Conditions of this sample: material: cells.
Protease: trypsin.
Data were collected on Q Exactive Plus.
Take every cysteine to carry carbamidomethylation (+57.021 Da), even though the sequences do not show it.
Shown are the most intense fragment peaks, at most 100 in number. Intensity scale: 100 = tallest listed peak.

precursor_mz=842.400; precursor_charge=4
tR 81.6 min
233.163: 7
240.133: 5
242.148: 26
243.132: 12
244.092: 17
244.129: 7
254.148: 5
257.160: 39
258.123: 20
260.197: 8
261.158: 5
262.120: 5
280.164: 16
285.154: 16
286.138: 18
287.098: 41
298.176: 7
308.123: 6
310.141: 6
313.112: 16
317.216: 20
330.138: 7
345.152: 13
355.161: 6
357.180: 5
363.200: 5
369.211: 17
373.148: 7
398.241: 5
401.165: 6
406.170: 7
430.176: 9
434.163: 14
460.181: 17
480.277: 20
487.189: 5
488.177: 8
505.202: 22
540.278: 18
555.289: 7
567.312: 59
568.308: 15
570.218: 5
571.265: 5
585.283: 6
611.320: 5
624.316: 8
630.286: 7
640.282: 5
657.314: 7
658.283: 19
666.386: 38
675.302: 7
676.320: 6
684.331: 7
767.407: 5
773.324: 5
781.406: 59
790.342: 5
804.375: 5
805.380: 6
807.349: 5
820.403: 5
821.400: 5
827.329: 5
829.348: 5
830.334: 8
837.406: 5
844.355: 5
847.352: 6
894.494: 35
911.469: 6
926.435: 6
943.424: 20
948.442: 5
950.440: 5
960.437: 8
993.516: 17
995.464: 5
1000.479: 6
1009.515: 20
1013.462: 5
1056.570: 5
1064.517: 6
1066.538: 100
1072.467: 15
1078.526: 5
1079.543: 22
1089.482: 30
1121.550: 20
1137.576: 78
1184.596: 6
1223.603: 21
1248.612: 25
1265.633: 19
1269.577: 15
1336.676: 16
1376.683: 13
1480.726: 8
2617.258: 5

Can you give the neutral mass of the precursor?
The calculation (m/z − 1.00728) × 4 returns 3365.571 Da.

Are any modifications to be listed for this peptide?
No, there is none to report.

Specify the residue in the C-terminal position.
Lysine, K.

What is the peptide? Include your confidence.
DGNFAGLDGLEPTVAWENSQQAGDLDVSYGIK
Est. probability: 0.99

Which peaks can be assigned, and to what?
242.148  internal-AGL
243.132  internal-LE
244.092  internal-EN
258.123  internal-AW
260.197  y2
262.120  internal-NF
280.164  internal-PTV-H2O
286.138  internal-GLD
287.098  b3
298.176  internal-PTV
308.123  internal-SYG
317.216  y3
330.138  internal-NSQ
369.211  internal-PTVA
401.165  internal-GDLD
406.170  a4
434.163  b4
480.277  y4
487.189  b5-H2O
488.177  b5-NH3
505.202  b5
555.289  internal-PTVAW
567.312  y5
624.316  y12-H2O++
658.283  b7-NH3
666.386  y6
675.302  b7
684.331  internal-PTVAWE
781.406  y7
790.342  b8
829.348  b9-H2O
830.334  b9-NH3
847.352  b9
894.494  y8
943.424  b10-NH3
960.437  b10
1009.515  y9
1066.538  y10
1072.467  b11-NH3
1089.482  b11
1137.576  y11
1248.612  y12-NH3
1265.633  y12
1269.577  b13-H2O
1480.726  y14